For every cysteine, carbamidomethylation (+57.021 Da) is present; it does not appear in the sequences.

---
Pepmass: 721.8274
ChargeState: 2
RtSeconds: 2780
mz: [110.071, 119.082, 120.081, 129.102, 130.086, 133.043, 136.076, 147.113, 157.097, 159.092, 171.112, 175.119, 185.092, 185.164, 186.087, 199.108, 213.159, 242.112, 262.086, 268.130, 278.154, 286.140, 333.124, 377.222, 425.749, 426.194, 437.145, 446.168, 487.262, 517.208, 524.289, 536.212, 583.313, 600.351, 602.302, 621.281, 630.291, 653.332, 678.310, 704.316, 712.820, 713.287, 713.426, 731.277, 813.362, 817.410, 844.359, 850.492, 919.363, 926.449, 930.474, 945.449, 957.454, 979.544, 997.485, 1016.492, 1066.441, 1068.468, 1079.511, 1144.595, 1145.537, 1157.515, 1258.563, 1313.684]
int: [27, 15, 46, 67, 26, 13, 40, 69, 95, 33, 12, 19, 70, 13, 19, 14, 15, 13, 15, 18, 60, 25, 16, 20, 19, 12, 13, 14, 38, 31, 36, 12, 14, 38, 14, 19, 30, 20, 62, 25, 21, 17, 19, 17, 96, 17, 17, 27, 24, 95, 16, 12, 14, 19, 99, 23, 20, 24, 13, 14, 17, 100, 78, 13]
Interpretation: SPTCAICEFVMK
Posterior probability: 99%
Molecular formula: C61H99N15O19S3 | Calculated monoisotopic mass: 1441.6404 Da | Share of listed intensity explained: 66% | Precursor neutral mass: 1441.640 Da | Order taken from the database: none
Assigned peaks: Imm-F (120.081), y1-H2O (129.102), y1-NH3 (130.086), Imm-C(cam) (133.043), y1 (147.113), a2 (157.097), internal PT-CO (171.112), b2 (185.092), internal PT (199.108), internal TC (262.086), b3-H2O (268.130), y2 (278.154), b3 (286.140), internal TCA (333.124), y3 (377.222), b4 (446.168), b5 (517.208), y4 (524.289), b6 (630.291), y5 (653.332), y11++ (678.310), parent-H2O++ (712.820), y6 (813.362), b8 (919.363), y7 (926.449), y8 (997.485), b9 (1066.441), y9 (1157.515), y10 (1258.563)

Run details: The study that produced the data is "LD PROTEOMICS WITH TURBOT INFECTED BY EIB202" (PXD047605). The sample material stems from Scophthalmus maximus. Experimental condition: material: liver lipid droplets; time: 48 hours post-injection; treatment: PBS injection (control). enzyme=trypsin. MS/MS on Q Exactive HF, fragmentation by HCD.